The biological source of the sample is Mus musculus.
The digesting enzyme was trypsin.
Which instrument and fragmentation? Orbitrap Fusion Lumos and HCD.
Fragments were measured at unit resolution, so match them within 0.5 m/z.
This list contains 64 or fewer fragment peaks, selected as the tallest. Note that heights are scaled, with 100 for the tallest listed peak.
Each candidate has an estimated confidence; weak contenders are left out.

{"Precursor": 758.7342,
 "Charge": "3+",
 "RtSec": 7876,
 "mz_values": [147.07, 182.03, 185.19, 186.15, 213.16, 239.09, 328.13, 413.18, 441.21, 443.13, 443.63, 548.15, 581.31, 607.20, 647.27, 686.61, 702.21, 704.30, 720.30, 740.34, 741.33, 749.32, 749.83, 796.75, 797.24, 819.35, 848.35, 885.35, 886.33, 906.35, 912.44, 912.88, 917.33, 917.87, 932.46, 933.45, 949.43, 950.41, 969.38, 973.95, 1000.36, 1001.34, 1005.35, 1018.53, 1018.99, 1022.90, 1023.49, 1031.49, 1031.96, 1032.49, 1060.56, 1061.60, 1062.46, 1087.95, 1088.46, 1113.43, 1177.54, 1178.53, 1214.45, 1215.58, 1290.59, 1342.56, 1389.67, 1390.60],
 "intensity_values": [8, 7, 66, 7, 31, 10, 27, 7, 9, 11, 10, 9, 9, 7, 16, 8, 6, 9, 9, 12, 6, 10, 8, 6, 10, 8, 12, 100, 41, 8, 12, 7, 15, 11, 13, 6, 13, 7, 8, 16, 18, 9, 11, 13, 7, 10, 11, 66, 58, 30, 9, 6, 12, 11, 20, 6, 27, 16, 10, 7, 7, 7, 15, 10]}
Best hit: VLDILQHIQTLDPGQHGAVGY (confidence 99%)
Calculated monoisotopic mass: 2273.1804 Da
Error: +0.1 ppm
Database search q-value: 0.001
Source protein: F-box only protein 21 (Fbxo21, Q8VDH1)
Residues: 450-470
Taxon: Mus musculus
Observed mass: 2273.181 Da
Peptide ends: one end was not made by the enzyme
Peak annotations:
182.03	y1
239.09	y2
885.35	y9
443.13	y9^2
1000.36	y10
1113.43	y11
1214.45	y12
1342.56	y13
797.24	y15^2
917.33	y17^2
973.95	y18^2
1031.49	y19^2
1088.46	y20^2
213.16	b2
328.13	b3
441.21	b4
819.35	b7
932.46	b8
1060.56	b9
581.31	b10^2
1389.67	b12
969.38	b18^2
1018.53	b19^2
548.15	y11-H2O^2
185.19	a2
413.18	a4
1022.90	y19-NH3^2 or y19-H2O^2
886.33	y9 isotope
1001.34	y10 isotope
1061.60	b9 isotope
1215.58	y12 isotope
1390.60	b12 isotope